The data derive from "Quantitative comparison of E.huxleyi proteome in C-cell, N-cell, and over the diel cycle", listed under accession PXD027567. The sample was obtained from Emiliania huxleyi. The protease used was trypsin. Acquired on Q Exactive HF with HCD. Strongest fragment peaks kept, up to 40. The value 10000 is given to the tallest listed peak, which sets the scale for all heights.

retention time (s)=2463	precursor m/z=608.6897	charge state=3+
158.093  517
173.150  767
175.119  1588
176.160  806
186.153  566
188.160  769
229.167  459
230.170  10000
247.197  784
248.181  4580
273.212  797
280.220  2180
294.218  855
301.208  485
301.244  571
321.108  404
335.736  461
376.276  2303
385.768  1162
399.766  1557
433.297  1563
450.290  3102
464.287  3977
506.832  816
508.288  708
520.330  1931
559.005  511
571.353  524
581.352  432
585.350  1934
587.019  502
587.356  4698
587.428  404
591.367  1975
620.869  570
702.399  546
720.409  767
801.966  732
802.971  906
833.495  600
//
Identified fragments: 230.170 -> cleaved tag | 294.218 -> b1^2 | 376.276 -> y1 | 433.297 -> y2 | 520.330 -> y3 | 587.356 -> precursor-CH4SO^3 | 587.428 -> b1 | 591.367 -> y4 | 702.399 -> y5-H2O | 720.409 -> y5 | 833.495 -> y6
Candidate: [TMT6plex]-K[TMT6plex]M[Oxidation]QELEASGK[TMT6plex] 99%
Molecular formula: C70[13C]12H141N16[15N]3O24S
Calculated monoisotopic mass: 1823.0431 Da
Intensity explained: 44%
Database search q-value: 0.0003
Observed mass: 1823.047 Da